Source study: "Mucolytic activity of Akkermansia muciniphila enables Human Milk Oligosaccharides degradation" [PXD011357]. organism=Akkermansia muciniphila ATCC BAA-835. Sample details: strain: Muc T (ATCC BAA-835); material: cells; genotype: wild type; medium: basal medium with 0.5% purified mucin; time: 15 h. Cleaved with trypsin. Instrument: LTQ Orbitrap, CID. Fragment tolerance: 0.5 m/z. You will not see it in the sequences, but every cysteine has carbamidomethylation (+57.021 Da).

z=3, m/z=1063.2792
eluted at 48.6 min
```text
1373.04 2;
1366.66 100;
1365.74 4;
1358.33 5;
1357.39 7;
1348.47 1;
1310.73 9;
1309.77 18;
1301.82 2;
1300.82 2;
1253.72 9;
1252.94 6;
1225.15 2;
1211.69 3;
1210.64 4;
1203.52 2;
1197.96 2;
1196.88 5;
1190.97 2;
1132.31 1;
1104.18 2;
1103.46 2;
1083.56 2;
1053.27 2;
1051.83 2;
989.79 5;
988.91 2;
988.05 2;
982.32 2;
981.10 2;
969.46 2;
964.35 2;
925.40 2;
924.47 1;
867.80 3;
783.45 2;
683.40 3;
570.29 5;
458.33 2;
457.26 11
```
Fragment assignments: [(457.26, "y4"), (570.29, "y5"), (683.40, "y6"), (989.79, "y18 2+"), (783.45, "b7"), (1210.64, "b11"), (1053.27, "b19 2+"), (1103.46, "b20 2+"), (1196.88, "b22 2+"), (1309.77, "b24 2+"), (1366.66, "b25 2+"), (1357.39, "b25-H2O 2+"), (458.33, "y4 isotope")]
Sequences that fit:
- KLSDILLGEKIPLDVVNEQTGEIIIPANR: 0.90
Precursor mass error: +9.2 ppm; Explained intensity: 69%; Source protein: DNA-directed RNA polymerase subunit beta (rpoB, B2UQY2); Position in protein: 925-953; Protein's organism: Akkermansia muciniphila; Neutral mass: 3186.816 Da; Order not shown by the fragments: K1-L7, G8-I11, P12-Q19, G21-E22, P26-R29